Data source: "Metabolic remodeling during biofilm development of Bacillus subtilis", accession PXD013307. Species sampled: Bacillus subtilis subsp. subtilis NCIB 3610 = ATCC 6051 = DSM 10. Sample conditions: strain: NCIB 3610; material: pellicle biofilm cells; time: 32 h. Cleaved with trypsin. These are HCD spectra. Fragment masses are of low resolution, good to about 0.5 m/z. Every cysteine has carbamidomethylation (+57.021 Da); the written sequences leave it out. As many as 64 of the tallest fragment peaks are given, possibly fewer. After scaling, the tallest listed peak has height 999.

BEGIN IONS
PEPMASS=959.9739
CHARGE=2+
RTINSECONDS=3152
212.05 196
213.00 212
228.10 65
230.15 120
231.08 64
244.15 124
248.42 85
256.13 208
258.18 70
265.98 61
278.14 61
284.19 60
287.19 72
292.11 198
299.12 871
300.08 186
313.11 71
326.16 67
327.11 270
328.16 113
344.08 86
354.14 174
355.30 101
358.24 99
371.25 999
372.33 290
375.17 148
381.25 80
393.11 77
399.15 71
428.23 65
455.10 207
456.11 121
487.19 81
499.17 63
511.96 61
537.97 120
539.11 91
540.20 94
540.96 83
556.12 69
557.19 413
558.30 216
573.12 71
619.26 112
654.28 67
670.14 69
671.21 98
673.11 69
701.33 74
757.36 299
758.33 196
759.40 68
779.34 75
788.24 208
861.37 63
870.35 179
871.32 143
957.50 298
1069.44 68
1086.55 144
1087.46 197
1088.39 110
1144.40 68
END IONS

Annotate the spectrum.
[(371.25, "y3 +PVR"), (557.19, "y4 +W"), (757.36, "y6 +SL"), (870.35, "y7 +L"), (957.50, "y8 +S"), (1086.55, "y9 +E"), (327.11, "b2 +YY"), (455.10, "b3 +Q"), (556.12, "b4 +T"), (256.13, "y2-H2O"), (354.14, "y3-NH3"), (540.20, "y4-NH3"), (1069.44, "y9-NH3"), (701.33, "b5-H2O"), (1144.40, "b9-H2O"), (299.12, "a2"), (372.33, "y3 isotope")]

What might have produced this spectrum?
YYQTYNESLSLWPVR
Confidence in the match: 0.99

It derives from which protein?
Uncharacterized carboxylesterase nap (nap, P96688), residues 18 to 32.

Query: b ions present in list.
b2, b3 and b4.